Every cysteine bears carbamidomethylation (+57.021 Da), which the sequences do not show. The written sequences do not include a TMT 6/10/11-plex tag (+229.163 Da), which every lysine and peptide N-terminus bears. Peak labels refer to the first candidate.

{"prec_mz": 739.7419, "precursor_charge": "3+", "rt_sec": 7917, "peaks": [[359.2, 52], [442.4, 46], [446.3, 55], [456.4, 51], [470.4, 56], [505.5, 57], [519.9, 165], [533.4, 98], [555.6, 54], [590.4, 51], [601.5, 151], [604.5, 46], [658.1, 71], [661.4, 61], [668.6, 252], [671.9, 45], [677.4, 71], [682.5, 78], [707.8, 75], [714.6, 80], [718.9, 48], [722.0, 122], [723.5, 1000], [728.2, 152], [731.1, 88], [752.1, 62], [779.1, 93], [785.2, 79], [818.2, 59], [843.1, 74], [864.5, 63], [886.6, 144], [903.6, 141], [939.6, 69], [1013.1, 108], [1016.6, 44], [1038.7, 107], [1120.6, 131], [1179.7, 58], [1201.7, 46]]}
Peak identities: 446.3 y4, 456.4 b2, 519.9 b7^2, 533.4 y5, 590.4 y10^2, 601.5 b8^2, 658.1 b9^2, 661.4 y6, 682.5 b4, 779.1 b11^2, 843.1 b12^2, 886.6 b13^2, 903.6 y8, 939.6 b6, 1013.1 b16-H2O^2, 1016.6 y9, 1038.7 b7, 1179.7 y10, 1201.7 b8
First choice: LLPEEQVYLNQQSGTIR
Match confidence: 99%
Monoisotopic mass: 2216.2004 Da; Matched intensity: 39%; Backbone bonds with an ion: 9 of 16; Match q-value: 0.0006; Protein match: E3 ubiquitin-protein ligase UBR5 (UBR5, O95071)

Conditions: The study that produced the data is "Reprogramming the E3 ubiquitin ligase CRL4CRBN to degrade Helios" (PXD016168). The sample was prepared from Homo sapiens. Sample details: run type: fraction series; strain: Jurkat; material: cells; health: T-cell acute lymphoblastic leukemia cell line; time: 4 hours; tmt channels: vehicle (DMSO) x3, ALV1 1 µM, ALV2 1 µM; fraction: 8. Proteins were cut into peptides with trypsin. Spectra from Orbitrap Fusion Lumos, fragmentation method CID. Low-resolution MS/MS; allow 0.5 m/z on fragment masses.